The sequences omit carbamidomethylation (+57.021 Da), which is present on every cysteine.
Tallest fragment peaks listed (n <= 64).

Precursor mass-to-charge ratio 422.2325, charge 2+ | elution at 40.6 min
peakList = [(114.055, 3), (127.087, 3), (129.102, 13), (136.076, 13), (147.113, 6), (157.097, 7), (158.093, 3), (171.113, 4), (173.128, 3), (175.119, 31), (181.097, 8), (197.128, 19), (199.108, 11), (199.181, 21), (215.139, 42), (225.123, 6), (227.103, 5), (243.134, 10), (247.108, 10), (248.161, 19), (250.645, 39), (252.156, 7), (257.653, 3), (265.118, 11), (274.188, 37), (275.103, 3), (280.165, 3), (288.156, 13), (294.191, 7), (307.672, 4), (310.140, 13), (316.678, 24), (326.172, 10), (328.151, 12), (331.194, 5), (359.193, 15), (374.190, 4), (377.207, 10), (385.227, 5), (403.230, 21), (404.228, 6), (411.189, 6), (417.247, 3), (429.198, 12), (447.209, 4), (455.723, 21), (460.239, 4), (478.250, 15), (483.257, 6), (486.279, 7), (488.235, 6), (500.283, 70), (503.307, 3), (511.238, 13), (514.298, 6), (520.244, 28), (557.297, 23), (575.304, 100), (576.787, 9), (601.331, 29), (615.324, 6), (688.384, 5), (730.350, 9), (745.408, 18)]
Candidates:
* EISPIER, probable, 95%
Mods: none | Molecular formula: C36H62N10O13 | Calculated mass: 842.4498 Da | Mass error: +0.8 ppm | Explained intensity: 15% | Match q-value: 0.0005 | Residues the ladder does not order: E1-I2, I5-E6
Peaks accounted for: y1-NH3+ 158.093, y1+ 175.119, a2+ 215.139, b2-H2O+ 225.123, b2+ 243.134, y4++ 257.653, y3+ 417.247, y4+ 514.298, y5+ 601.331

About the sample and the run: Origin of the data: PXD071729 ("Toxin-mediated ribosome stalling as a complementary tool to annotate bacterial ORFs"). The sample derives from Mycobacterium tuberculosis H37Rv. Digested with trypsin. Instrument used: Orbitrap Eclipse.